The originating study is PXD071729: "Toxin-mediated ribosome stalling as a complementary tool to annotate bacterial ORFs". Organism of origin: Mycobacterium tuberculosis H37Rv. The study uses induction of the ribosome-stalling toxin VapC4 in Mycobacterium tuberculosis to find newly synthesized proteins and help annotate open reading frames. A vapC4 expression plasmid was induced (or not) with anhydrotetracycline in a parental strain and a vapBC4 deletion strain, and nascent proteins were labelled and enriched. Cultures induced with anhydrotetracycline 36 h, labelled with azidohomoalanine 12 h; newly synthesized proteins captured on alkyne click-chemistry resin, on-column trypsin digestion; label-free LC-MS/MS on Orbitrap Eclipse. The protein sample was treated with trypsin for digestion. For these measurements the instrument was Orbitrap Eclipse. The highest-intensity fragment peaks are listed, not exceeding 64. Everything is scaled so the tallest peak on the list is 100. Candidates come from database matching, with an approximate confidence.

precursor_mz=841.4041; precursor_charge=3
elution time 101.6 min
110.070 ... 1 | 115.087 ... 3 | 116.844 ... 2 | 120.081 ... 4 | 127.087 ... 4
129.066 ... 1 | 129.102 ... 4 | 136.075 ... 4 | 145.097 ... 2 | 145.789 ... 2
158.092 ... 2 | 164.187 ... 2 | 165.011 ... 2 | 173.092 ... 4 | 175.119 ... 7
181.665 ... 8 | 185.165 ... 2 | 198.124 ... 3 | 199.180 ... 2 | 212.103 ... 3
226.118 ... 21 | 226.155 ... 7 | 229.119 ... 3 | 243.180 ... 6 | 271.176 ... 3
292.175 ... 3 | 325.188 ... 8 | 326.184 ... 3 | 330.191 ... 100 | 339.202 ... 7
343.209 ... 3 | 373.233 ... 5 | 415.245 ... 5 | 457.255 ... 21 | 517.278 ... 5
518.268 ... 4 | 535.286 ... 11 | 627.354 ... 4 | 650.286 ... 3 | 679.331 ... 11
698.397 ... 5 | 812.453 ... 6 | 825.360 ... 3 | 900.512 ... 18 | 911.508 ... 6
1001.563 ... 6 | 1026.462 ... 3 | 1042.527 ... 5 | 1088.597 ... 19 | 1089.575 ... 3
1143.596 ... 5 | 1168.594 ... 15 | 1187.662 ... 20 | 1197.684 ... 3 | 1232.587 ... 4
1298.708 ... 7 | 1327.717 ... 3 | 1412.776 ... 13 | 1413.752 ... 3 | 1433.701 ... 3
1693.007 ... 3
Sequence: ASADAYATAEASAAQTMVNAVNAPAR 90%
PTMs: none
Elemental formula: C104H168N32O39S
Calculated monoisotopic mass: 2521.1867 Da
Backbone bonds with an ion: 10 of 25
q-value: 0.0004
Source protein: PE family protein PE12 (PE12, L7N693)
Protein positions: 83-108
Species: Mycobacterium tuberculosis
Stretches of unproven order: A1-A7, T8-S12, A13-Q15, V21-A23, P24-A25
Interpreted peaks: 136.08 [Imm-Y], 158.09 [y1-NH3], 175.12 [y1], 212.10 [b3-H2O], 326.18 [y3-NH3], 343.21 [y3], 627.35 [y6], 650.29 [b7], 698.40 [y7], 812.45 [y8], 911.51 [y9], 1042.53 [y10], 1143.60 [y11], 1413.75 [y14]